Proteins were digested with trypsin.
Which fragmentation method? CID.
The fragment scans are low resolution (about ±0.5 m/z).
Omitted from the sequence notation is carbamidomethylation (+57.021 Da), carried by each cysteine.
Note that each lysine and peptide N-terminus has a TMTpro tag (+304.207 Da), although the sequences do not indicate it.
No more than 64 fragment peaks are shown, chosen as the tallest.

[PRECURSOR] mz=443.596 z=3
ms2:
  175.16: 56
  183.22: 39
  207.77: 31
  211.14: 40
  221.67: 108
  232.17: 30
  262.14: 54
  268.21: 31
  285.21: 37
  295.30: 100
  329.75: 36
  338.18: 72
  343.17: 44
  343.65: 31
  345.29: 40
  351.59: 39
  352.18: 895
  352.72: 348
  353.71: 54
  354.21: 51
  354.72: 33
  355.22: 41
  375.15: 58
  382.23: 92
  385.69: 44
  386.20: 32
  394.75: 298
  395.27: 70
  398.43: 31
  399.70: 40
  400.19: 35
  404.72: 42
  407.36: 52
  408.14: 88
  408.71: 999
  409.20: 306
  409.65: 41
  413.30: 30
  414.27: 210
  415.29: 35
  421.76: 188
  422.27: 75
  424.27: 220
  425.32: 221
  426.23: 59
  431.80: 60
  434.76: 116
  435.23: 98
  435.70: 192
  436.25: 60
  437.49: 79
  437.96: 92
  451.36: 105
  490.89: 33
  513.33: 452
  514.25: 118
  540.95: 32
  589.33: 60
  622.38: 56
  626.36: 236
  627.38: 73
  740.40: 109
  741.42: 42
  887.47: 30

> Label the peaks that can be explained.
175.16: y1+; 232.17: y2+; 345.29: y3+; 513.33: y5+; 626.36: y6+; 740.40: y7+; 589.33: b2+; 295.30: b2++; 352.18: b3++; 408.71: b4++; 425.32: y4-NH3+; 414.27: a1+; 221.67: y4++ or b1++; 435.23: b5-H2O++ or y8-H2O++; 437.96: precursor-H2O+++; 426.23: y4-NH3+ iso1; 514.25: y5+ iso1; 627.38: y6+ iso1; 741.42: y7+ iso1

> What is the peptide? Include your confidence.
HFNLAPLGR
Confidence: firm

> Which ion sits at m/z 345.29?
Ion y3+ is the peak at m/z 345.29: the last 3 residues (LGR), charge 1+.

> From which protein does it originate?
TERF1-interacting nuclear factor 2 (TINF2, Q9BSI4), residues 257 to 265.